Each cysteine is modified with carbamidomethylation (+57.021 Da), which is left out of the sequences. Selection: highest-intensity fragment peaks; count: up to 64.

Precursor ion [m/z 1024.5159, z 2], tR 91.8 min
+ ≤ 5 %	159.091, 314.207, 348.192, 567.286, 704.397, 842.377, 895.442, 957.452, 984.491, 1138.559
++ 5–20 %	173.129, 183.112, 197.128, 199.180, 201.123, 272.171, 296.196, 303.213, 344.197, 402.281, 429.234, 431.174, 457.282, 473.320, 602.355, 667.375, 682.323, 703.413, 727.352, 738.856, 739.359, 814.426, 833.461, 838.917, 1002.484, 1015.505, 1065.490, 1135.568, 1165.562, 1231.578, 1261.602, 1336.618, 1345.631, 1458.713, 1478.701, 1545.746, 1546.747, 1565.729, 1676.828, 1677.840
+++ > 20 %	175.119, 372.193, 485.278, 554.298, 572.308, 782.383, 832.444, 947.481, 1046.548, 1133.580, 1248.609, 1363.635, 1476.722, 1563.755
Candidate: [Glu->pyro-Glu]-EFLLSLDDSVDETEAVKR, 75%
Precursor neutral mass: 2047.017 Da
Explained peaks:
m/z 173.129: internal-LS-CO
m/z 175.119: y1+
m/z 183.112: internal-LS-H2O
m/z 201.123: internal-LS
m/z 296.196: internal-LLS-H2O
m/z 303.213: y2+
m/z 314.207: internal-LLS
m/z 344.197: a3+
m/z 372.193: b3+
m/z 402.281: y3+
m/z 429.234: internal-LSLD
m/z 457.282: a4+
m/z 473.320: y4+
m/z 485.278: b4+
m/z 554.298: b5-H2O+
m/z 567.286: y10++
m/z 572.308: b5+
m/z 602.355: y5+
m/z 667.375: b6-H2O+
m/z 682.323: y12++
m/z 703.413: y6+
m/z 738.856: y13++
m/z 739.359: y13++ M+1
m/z 782.383: y14++
m/z 814.426: y7-H2O+
m/z 832.444: y7+
m/z 838.917: y15++
m/z 947.481: y8+
m/z 1002.484: b9+
m/z 1015.505: precursor-H2O++
m/z 1046.548: y9+
m/z 1133.580: y10+
m/z 1231.578: y11-NH3+
m/z 1248.609: y11+
m/z 1345.631: b12+
m/z 1363.635: y12+
m/z 1458.713: y13-H2O+
m/z 1476.722: y13+
m/z 1545.746: y14-H2O+
m/z 1546.747: y14-NH3+
m/z 1563.755: y14+
m/z 1676.828: y15+
m/z 1677.840: y15+ M+1

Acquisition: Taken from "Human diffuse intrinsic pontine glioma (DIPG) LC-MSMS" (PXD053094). The sample analysed here came from Homo sapiens. Experimental condition: material: anti-Flag immunoprecipitate from whole-cell lysate; extract: Flag affinity pull-down, SDS-PAGE gel bands. The protein sample was treated with trypsin for digestion. For these measurements the instrument was Q Exactive HF and fragmentation was done by HCD.